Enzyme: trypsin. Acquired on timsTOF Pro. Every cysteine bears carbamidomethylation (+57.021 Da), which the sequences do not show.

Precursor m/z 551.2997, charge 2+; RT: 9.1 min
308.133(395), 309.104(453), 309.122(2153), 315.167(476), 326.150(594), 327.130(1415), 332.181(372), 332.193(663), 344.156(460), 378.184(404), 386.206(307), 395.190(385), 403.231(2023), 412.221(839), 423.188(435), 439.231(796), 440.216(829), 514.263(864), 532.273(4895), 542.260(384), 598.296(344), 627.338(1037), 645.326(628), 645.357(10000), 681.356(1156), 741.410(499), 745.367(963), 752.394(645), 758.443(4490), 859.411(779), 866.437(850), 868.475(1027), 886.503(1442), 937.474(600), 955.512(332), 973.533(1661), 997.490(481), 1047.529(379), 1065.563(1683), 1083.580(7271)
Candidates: {"QSQILEANAK": 0.99}
Modified residues: none
Formula: C46H80N14O17
Calculated mass: 1100.5826 Da
Precursor error: +2.0 ppm
Explained intensity: 63%
Bonds covered: 7 of 9
Peak annotations:
308.133(395) = none, 309.104(453) = none, 309.122(2153) = none, 315.167(476) = y3-NH3, 326.150(594) = b3-H2O, 327.130(1415) = b3-NH3, 332.181(372) = none, 332.193(663) = y3, 344.156(460) = b3, 378.184(404) = none, 386.206(307) = y4-NH3, 395.190(385) = none, 403.231(2023) = y4, 412.221(839) = none, 423.188(435) = none, 439.231(796) = b4-H2O, 440.216(829) = b4-NH3, 514.263(864) = y5-H2O, 532.273(4895) = y5, 542.260(384) = none, 598.296(344) = none, 627.338(1037) = none, 645.326(628) = none, 645.357(10000) = y6, 681.356(1156) = b6-H2O, 741.410(499) = y7-NH3, 745.367(963) = none, 752.394(645) = b7-H2O, 758.443(4490) = y7, 859.411(779) = none, 866.437(850) = b8-H2O, 868.475(1027) = none, 886.503(1442) = y8, 937.474(600) = b9-H2O, 955.512(332) = none, 973.533(1661) = y9, 997.490(481) = none, 1047.529(379) = none, 1065.563(1683) = none, 1083.580(7271) = none